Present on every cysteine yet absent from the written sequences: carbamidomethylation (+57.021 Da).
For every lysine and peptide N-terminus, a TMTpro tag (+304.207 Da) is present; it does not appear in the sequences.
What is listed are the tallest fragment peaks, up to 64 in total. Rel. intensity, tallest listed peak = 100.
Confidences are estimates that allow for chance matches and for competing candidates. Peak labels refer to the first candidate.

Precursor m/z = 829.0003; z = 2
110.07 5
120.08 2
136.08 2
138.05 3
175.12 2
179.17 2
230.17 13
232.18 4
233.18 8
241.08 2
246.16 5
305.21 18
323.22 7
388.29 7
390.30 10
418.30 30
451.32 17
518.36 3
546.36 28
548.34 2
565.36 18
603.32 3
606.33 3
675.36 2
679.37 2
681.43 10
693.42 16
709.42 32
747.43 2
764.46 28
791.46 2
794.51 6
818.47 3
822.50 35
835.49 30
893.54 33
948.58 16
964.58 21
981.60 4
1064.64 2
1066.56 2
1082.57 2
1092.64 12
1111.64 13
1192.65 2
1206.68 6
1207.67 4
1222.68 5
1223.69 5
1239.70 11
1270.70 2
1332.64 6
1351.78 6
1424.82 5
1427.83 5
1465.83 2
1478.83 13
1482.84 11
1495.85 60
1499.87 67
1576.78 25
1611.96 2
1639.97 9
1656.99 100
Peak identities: 451.32 y1+ +K | 565.36 y2+ +N | 693.42 y3+ +Q | 764.46 y4+ +A | 835.49 y5+ +A | 948.58 y6+ +L | 1111.64 y7+ +Y | 1239.70 y8+ +Q | 418.30 b1+ +L | 546.36 b2+ +Q | 709.42 b3+ +Y | 822.50 b4+ +L | 893.54 b5+ +A | 964.58 b6+ +A | 1092.64 b7+ +Q | 1206.68 b8+ +N | 548.34 y2-NH3+ | 747.43 y4-NH3+ | 818.47 y5-NH3+ | 1222.68 y8-NH3+ | 390.30 a1+ | 518.36 a2+ | 681.43 a3+ | 794.51 a4+ | 1064.64 a7+ | 1656.99 prec+ | 136.08 immonium Y | 305.21 whole tag | 1223.69 y8-NH3+ isotope
Peptide: LQYLAAQNK
Confidence: 99%
Formula: C63[13C]14H127N15[15N]4O20
Share of listed intensity explained: 63%
Bonds covered: 8 of 8
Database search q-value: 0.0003
Protein match: Ecotropic viral integration site 5-like (Evi5l, A0A0G2K1A4)
Residues: 627-635
Measured neutral mass: 1655.986 Da

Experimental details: The sample derives from Rattus norvegicus. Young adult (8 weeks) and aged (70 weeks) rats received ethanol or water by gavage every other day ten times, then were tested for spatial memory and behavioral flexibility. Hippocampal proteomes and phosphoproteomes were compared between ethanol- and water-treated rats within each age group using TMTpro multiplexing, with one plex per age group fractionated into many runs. The sample: material: hippocampus; time: aged (70 weeks old at start); tmt mix: ethanol gavage and water gavage rats; fraction: 18. Proteolytic enzyme: trypsin. The peptides were measured on Q Exactive HF.